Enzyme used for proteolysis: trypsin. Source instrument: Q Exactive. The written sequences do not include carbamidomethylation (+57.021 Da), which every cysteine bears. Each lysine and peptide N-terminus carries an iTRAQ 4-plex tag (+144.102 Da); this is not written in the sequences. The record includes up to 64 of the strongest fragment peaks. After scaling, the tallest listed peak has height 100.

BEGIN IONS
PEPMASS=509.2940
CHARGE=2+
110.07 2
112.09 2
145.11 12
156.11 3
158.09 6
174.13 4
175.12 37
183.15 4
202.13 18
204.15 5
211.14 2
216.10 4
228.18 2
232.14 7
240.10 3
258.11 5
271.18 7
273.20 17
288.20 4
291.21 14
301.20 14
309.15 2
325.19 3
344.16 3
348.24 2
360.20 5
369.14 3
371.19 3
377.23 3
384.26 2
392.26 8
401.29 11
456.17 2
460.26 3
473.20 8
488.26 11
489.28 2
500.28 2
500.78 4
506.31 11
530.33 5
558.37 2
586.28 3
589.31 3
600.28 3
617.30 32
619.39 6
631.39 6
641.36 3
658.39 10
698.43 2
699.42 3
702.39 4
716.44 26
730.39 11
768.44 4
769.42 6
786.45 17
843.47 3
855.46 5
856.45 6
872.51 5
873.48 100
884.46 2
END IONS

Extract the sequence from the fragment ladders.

For precursor m/z 509.2940 and charge 2+: neutral mass 1016.573 Da.

y ladder (C-terminus first), start = water + proton (19.018):
y1 175.12: +156.10 = R
y2 288.20: +113.08 = L/I
y3 401.29: +113.09 = L/I
y4 530.33: +129.04 = E
y5 658.39: +128.06 = Q
y6 786.45: +128.06 = Q
What is left from the last y ion to MH+: 231.13 = S with the terminal +144.10

b series, N-terminal end first, starting from the mass of a proton (1.007):
b1 232.14: +231.13 = S with the terminal +144.10
b2 360.20: +128.06 = Q
b3 488.26: +128.06 = Q
b4 617.30: +129.04 = E
b5 730.39: +113.09 = L/I
b6 843.47: +113.08 = L/I
Step from the last b ion to MH+ less water: 156.10 = R

The spectrum matches SQQEILR, whose calculated mass is 1016.574 Da. Caveat: nothing in these steps tells L from I.

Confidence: 99%
Fragment annotation: y1 (175.12), b4 (617.30), y6 (786.45), cleaved tag (145.11), b3 (488.26), y3 (401.29), b5 (730.39), y5 (658.39), b1 (232.14), y2-17 (271.18), y1-17 (158.09), y6-17 (769.42), y4 (530.33), b2 (360.20), a1 (204.15), prec-17^2 (500.78), y2 (288.20), y6-18 (768.44), a5 (702.39), b4-17 (600.28), b6 (843.47), a4 (589.31), y5-17 (641.36), int(QEI) (371.19), a3 (460.26), y3-17 (384.26), prec-18^2 (500.28), imm(R-17) (112.09)